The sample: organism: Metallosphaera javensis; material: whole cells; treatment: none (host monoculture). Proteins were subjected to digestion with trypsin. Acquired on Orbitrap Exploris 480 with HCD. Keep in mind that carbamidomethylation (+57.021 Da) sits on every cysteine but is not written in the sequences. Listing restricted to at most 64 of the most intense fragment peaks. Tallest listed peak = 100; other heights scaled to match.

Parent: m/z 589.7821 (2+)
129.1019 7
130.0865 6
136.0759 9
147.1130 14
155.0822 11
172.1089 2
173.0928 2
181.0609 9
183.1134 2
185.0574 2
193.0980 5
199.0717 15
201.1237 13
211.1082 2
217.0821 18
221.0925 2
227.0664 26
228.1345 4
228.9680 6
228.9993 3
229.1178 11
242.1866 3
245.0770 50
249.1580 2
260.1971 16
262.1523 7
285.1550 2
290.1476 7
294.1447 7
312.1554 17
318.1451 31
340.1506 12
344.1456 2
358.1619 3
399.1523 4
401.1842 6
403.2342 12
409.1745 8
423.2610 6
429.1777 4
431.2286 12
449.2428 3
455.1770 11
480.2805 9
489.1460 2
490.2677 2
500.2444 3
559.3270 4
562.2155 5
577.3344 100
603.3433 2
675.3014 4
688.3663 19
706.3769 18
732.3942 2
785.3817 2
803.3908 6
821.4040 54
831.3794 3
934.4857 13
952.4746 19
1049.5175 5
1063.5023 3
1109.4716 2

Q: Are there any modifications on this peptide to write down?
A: No reportable modification.

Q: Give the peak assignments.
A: 129.1019 (y1-H2O); 130.0865 (y1-NH3); 136.0759 (Y immonium); 147.1130 (y1); 155.0822 (internal PG); 193.0980 (internal GY-CO); 201.1237 (internal DI-CO); 217.0821 (a2); 221.0925 (internal GY); 227.0664 (b2-H2O); 229.1178 (internal DI); 242.1866 (y2-H2O); 245.0770 (b2); 260.1971 (y2); 318.1451 (internal PGY); 340.1506 (b3-H2O); 344.1456 (internal DID); 358.1619 (b3); 399.1523 (internal DEPG); 423.2610 (y3); 431.2286 (internal PGYL); 455.1770 (b4-H2O); 480.2805 (y4); 577.3344 (y5); 688.3663 (y6-H2O); 706.3769 (y6); 803.3908 (y7-H2O); 821.4040 (y7); 934.4857 (y8); 1049.5175 (y9)

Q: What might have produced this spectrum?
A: {"EDIDEPGYLK": 0.99}

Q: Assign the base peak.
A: m/z 577.3344 is labelled y5, which refers to the last 5 residues (PGYLK), charge 1+.

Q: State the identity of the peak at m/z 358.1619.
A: m/z 358.1619 represents b3, namely the first 3 residues (EDI), charge 1+.